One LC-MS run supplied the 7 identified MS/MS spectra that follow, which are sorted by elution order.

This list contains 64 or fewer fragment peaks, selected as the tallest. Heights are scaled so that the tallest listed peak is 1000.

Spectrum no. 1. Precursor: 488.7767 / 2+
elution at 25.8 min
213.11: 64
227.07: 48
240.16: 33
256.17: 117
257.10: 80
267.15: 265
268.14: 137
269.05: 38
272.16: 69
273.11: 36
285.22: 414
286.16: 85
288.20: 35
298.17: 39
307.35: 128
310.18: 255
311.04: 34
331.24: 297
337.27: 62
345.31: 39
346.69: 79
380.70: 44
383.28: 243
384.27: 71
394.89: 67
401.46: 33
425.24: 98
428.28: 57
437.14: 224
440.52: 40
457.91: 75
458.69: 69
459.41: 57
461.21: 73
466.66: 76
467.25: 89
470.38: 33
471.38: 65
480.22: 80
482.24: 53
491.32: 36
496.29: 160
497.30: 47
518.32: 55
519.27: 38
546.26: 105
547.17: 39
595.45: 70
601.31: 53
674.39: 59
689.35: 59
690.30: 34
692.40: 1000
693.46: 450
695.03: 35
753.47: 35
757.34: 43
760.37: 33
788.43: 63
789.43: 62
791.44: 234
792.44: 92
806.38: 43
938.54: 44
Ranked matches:
1. GKVPVADYK - confident, 99%
Calculated monoisotopic mass: 975.5389 Da; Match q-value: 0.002; Neutral mass: 975.539 Da
Annotation: 267.15 = b_3-H2O, 285.22 = b_3, 310.18 = y_2, 425.24 = y_3, 496.29 = y_4, 497.30 = y_4 M+1, 674.39 = y_6-H2O, 692.40 = y_6, 693.46 = y_6 M+1, 791.44 = y_7, 792.44 = y_7 M+1

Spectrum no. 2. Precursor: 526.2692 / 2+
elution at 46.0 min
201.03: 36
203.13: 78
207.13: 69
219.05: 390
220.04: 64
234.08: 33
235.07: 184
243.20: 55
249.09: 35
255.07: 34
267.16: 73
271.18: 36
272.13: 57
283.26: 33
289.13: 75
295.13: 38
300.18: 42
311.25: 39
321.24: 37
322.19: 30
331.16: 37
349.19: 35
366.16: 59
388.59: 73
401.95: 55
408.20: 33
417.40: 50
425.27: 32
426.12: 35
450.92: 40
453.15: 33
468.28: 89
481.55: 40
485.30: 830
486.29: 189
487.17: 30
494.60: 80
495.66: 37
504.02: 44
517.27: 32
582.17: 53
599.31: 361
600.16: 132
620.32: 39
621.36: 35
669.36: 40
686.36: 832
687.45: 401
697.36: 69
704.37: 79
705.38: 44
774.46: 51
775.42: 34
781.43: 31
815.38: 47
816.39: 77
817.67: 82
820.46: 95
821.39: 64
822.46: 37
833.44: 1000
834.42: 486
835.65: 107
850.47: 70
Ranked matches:
1. AFFSNPVNR - confident, 99%
Calculated monoisotopic mass: 1050.5247 Da; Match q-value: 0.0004; Neutral mass: 1050.524 Da
Annotation: 201.03 = b_2-H2O, 219.05 = b_2, 271.18 = y_2-H2O, 272.13 = y_2-NH3, 289.13 = y_2, 366.16 = b_3, 453.15 = b_4, 468.28 = y_4-NH3, 485.30 = y_4, 486.29 = y_4 M+1, 599.31 = y_5, 600.16 = y_5 M+1, 669.36 = y_6-NH3, 686.36 = y_6, 687.45 = y_6 M+1, 815.38 = y_7-H2O, 816.39 = y_7-NH3, 833.44 = y_7, 834.42 = y_7 M+1

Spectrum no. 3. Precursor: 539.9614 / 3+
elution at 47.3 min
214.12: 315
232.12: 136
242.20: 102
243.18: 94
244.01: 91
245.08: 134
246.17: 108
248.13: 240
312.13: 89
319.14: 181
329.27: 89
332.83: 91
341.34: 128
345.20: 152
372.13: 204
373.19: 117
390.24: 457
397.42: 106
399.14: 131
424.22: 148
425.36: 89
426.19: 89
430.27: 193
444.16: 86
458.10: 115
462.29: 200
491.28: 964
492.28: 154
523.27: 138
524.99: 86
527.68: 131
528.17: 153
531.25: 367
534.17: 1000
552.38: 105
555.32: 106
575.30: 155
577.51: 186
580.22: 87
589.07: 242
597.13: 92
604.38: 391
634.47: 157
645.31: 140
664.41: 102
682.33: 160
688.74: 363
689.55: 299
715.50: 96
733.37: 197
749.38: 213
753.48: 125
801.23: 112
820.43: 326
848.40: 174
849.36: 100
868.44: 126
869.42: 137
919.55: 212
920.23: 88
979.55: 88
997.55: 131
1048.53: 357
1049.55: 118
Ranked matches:
1. QLSLKEADEITAATK - confident, 99%
Calculated monoisotopic mass: 1616.8621 Da; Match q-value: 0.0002; Neutral mass: 1616.862 Da
Annotation: 214.12 = a_2, 242.20 = b_2, 248.13 = y_2, 312.13 = b_3-NH3, 319.14 = y_3, 329.27 = b_3, 390.24 = y_4, 424.22 = b_4-H2O, 491.28 = y_5, 492.28 = y_5 M+1, 524.99 = y_10^2, 534.17 = precursor-H2O^3, 552.38 = b_5-H2O, 555.32 = b_10-H2O^2, 589.07 = y_11^2, 604.38 = y_6, 645.31 = y_12^2, 682.33 = b_6-NH3, 688.74 = y_13^2, 733.37 = y_7, 848.40 = y_8, 849.36 = y_8 M+1, 919.55 = y_9, 1048.53 = y_10, 1049.55 = y_10 M+1

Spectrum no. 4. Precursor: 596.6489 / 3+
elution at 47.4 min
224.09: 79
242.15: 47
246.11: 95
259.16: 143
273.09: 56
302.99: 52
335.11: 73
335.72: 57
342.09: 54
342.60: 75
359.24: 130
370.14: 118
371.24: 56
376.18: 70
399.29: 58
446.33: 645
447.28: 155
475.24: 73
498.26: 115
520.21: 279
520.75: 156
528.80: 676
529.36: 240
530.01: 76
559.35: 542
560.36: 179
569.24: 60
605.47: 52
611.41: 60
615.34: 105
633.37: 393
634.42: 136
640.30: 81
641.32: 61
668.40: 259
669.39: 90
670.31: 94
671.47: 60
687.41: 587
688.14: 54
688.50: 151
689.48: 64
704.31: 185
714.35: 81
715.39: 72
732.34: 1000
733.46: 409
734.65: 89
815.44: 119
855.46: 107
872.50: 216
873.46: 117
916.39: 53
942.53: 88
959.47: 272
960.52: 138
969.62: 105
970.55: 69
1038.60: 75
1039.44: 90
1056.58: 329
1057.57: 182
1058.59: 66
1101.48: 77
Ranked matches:
1. KEM[+15.9949]DLVPSGQQLSLAR - confident, 99%
Calculated monoisotopic mass: 1786.9247 Da; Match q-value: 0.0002; Neutral mass: 1786.925 Da
Annotation: 246.11 = y_2, 359.24 = y_3, 446.33 = y_4, 447.28 = y_4 M+1, 520.21 = b_4, 528.80 = y_10^2, 559.35 = y_5, 560.36 = y_5 M+1, 615.34 = b_11^2 or b_5-H2O, 633.37 = b_5, 634.42 = b_5 M+1, 670.31 = y_6-NH3, 687.41 = y_6, 714.35 = b_6-H2O, 732.34 = b_6, 733.46 = b_6 M+1, 815.44 = y_7, 855.46 = y_8-NH3, 872.50 = y_8, 873.46 = y_8 M+1, 916.39 = b_8, 942.53 = y_9-NH3, 959.47 = y_9, 960.52 = y_9 M+1, 1038.60 = y_10-H2O, 1056.58 = y_10, 1057.57 = y_10 M+1, 1101.48 = b_10

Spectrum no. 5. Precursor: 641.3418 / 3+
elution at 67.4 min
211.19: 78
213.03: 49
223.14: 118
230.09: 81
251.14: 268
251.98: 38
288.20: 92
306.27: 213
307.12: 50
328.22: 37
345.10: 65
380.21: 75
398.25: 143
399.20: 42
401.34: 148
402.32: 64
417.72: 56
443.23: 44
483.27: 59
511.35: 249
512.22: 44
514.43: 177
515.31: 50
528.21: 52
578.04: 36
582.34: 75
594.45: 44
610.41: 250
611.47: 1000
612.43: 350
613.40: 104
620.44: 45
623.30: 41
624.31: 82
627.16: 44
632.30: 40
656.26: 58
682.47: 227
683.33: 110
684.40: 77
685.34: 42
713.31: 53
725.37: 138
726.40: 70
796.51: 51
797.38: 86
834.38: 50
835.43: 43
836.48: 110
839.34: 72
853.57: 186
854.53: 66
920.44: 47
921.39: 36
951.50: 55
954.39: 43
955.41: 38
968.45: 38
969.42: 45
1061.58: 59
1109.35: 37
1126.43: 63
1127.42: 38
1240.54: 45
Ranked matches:
1. HLFLVDNDDGNAPLLIR - confident, 99%
Calculated monoisotopic mass: 1921.0058 Da; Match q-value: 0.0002; Neutral mass: 1921.004 Da
Annotation: 223.14 = a_2, 251.14 = b_2, 288.20 = y_2, 380.21 = b_3-H2O, 398.25 = b_3, 399.20 = b_3 M+1, 401.34 = y_3, 511.35 = b_4, 512.22 = b_4 M+1, 514.43 = y_4, 515.31 = y_4 M+1, 594.45 = y_5-NH3, 610.41 = b_5, 611.47 = y_5, 612.43 = y_5 M+1, 682.47 = y_6, 683.33 = y_6 M+1, 725.37 = b_6, 726.40 = b_6 M+1, 796.51 = y_7, 836.48 = y_15^2, 853.57 = y_8, 854.53 = y_8 M+1, 1240.54 = b_11

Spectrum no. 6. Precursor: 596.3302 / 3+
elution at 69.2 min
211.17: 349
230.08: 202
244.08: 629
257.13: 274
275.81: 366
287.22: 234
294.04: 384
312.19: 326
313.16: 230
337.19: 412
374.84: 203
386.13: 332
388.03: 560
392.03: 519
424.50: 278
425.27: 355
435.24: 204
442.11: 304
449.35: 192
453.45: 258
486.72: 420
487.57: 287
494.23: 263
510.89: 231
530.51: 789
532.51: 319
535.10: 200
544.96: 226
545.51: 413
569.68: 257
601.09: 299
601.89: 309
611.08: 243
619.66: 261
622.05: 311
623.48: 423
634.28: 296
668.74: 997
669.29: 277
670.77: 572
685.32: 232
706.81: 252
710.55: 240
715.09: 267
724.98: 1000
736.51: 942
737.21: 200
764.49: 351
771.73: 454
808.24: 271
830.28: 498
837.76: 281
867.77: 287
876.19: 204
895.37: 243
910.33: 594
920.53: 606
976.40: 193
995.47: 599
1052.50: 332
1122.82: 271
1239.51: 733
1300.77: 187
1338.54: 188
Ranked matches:
1. LKPLPDQGAMLESIFK - confident, 99%
Calculated monoisotopic mass: 1785.9699 Da; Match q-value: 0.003; Neutral mass: 1785.969 Da
Annotation: 294.04 = y_2, 312.19 = y_5^2, 425.27 = b_8^2, 435.24 = b_4-NH3, 494.23 = y_4, 619.66 = y_11^2, 623.48 = y_5, 668.74 = y_12^2, 724.98 = y_13^2, 736.51 = y_6, 837.76 = y_15^2, 920.53 = b_9, 995.47 = y_9

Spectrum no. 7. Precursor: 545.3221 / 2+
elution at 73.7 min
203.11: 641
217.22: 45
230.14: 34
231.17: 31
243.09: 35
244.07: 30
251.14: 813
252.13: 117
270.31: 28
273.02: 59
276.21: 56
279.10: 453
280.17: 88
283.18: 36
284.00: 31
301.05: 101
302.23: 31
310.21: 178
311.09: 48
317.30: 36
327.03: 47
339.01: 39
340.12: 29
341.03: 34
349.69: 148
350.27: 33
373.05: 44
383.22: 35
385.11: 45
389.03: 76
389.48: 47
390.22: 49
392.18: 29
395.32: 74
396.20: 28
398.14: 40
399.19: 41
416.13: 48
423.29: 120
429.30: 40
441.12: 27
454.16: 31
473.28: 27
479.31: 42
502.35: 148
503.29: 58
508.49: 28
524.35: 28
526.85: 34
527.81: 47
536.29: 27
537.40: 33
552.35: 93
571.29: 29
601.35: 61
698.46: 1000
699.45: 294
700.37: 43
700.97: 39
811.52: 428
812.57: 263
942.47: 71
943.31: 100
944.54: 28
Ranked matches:
1. FMLPVLLEK - confident, 99%
Calculated monoisotopic mass: 1088.6304 Da; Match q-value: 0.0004; Neutral mass: 1088.630 Da
Annotation: 251.14 = a_2, 276.21 = y_2, 279.10 = b_2, 301.05 = y_5^2, 349.69 = y_6^2, 392.18 = b_3, 502.35 = y_4, 503.29 = y_4 M+1, 601.35 = y_5, 698.46 = y_6, 699.45 = y_6 M+1, 811.52 = y_7, 812.57 = y_7 M+1, 942.47 = y_8

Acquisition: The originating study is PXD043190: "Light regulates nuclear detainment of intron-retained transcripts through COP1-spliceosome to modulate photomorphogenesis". The sample under study is from Arabidopsis thaliana. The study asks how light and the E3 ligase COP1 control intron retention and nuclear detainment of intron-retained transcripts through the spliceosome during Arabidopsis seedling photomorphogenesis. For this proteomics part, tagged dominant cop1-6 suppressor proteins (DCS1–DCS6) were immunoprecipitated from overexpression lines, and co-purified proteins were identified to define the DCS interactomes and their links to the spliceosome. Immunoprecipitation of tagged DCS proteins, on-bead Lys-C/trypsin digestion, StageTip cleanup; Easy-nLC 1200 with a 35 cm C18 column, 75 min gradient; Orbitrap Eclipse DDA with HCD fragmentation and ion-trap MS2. The sample: genotype: DCS6 overexpression (YFP tag); treatment: immunoprecipitation bait DCS6 (YFP tag). enzyme=trypsin. Fragmentation was done with HCD. The fragment scans are low resolution (about ±0.5 m/z).